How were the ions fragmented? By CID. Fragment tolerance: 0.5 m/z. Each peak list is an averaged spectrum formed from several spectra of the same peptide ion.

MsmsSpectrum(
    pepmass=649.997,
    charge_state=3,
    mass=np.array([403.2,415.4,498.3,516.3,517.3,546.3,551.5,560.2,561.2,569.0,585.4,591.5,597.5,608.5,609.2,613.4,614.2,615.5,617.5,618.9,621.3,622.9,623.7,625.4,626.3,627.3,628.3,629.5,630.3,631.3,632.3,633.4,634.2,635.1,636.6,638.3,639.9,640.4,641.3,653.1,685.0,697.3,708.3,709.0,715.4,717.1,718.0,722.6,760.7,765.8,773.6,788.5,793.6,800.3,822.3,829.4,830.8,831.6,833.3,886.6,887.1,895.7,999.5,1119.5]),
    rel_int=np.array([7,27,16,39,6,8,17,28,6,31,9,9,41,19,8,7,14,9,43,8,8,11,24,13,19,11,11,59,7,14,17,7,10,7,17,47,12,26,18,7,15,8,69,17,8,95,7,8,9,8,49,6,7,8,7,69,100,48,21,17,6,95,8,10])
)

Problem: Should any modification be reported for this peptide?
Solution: The answer is no.

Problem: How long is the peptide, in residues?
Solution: Length: 18 residues.

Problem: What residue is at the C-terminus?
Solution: Arginine, symbol R.

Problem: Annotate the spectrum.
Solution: y7++ at 415.4; y4-H2O+ or b5-H2O+ at 498.3; y4+ or b5+ at 516.3; b11-H2O++ at 551.5; y10++ at 569.0; y16+++ at 597.5; y5-H2O+ at 613.4; y11++ at 617.5; b6-H2O+ at 626.3; y5+ at 631.3; y12++ at 653.1; b7-H2O+ at 697.3; b7+ or y6-NH3+ at 715.4; y13++ or b14++ at 717.1; y14++ or b15++ at 773.6; y7+ at 829.4; y15++ at 830.8; y16-H2O++ at 886.6; y16++ at 895.7; y9+ at 999.5; b11+ at 1119.5

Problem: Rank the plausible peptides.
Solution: GTEDIQAPHGIPTDLLDR
Certainty: confident, 99%

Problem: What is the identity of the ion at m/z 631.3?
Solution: What appears at m/z 631.3 is y5+, namely the last 5 residues (DLLDR), charge 1+.